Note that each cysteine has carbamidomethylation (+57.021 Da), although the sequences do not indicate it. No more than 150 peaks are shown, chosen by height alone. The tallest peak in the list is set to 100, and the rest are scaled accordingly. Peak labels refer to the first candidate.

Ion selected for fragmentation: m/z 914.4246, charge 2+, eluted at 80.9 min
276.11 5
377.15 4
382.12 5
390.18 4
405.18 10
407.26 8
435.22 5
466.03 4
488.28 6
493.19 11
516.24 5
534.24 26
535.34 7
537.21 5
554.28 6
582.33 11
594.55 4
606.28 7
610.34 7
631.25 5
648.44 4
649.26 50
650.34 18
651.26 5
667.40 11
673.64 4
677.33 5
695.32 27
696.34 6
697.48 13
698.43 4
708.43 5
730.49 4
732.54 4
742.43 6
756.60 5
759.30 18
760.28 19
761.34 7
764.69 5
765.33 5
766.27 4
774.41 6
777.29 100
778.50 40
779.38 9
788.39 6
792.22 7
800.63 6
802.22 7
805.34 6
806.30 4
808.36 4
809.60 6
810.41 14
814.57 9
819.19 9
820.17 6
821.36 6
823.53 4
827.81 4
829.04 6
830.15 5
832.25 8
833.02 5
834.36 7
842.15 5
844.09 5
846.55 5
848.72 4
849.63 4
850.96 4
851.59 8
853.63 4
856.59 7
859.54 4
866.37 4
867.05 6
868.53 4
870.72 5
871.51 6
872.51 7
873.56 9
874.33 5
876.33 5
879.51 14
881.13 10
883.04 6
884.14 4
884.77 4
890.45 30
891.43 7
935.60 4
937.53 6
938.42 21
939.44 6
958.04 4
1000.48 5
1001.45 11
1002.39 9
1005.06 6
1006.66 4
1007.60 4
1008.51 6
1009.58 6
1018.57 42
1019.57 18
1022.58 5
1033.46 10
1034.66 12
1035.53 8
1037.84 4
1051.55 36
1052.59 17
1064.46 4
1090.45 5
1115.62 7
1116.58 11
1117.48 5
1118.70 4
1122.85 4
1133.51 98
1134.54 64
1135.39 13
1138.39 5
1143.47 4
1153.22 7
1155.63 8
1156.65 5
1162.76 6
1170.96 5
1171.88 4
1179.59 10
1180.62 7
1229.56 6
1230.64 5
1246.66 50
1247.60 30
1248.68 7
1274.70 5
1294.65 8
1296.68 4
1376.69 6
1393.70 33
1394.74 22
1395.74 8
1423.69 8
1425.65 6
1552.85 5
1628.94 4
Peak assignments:
- 276.11: y2 +TR
- 405.18: y3 +E
- 534.24: y4 +E
- 649.26: y5 +D
- 777.29: y6 +Q
- 890.45: y7 +I
- 1018.57: y8 +Q
- 1133.51: y9 +D
- 1246.66: y10 +L
- 1393.70: y11 +F
- 697.48: y11^2+
- 814.57: y13^2+ +AY
- 435.22: b4
- 582.33: b5 +F
- 695.32: b6 +L
- 810.41: b7 +D
- 938.42: b8 +Q
- 1051.55: b9 +I
- 1179.59: b10 +Q
- 1294.65: b11 +D
- 1423.69: b12 +E
- 516.24: y4-H2O
- 631.25: y5-H2O
- 759.30: y6-H2O
- 760.28: y6-NH3
- 872.51: y7-H2O
- 1000.48: y8-H2O
- 1001.45: y8-NH3
- 1116.58: y9-NH3
- 1229.56: y10-NH3
- 1376.69: y11-NH3
- 677.33: b6-H2O
- 1033.46: b9-H2O
- 407.26: a4
- 554.28: a5
- 667.40: a6
- 535.34: y4 isotope
- 650.34: y5 isotope
- 696.34: b6 isotope
- 761.34: y6-NH3 isotope
- 891.43: y7 isotope
- 939.44: b8 isotope
- 1002.39: y8-NH3 isotope
- 1019.57: y8 isotope
- 1052.59: b9 isotope
- 1117.48: y9-NH3 isotope
- 1134.54: y9 isotope
- 1180.62: b10 isotope
- 1230.64: y10-NH3 isotope
- 1247.60: y10 isotope
- 1394.74: y11 isotope
Best match: AEAYFLDQIQDEETR
How sure: confident, 99%
PTMs: none; Elemental formula: C79H118N20O30; Mass error: +1.3 ppm; Backbone bonds with an ion: 11 of 14; Protein's organism: Mesomycoplasma hyopneumoniae; Neutral mass: 1826.835 Da; Residues whose order the peaks leave open: A1-E2, A3-Y4, T14-R15

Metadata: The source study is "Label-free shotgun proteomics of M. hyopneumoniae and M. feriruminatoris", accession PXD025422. The study covers Mesomycoplasma hyopneumoniae 232 and Mycoplasma feriruminatoris. Sample details: strain: 232; material: cells; medium: Hayflick medium without glucose with 0.5% sodium pyruvate; time: 48 h growth. Protease for the digest: trypsin. MS2 spectra: CID, acquired on LTQ Orbitrap Velos. Fragment masses are of low resolution, good to about 0.5 m/z.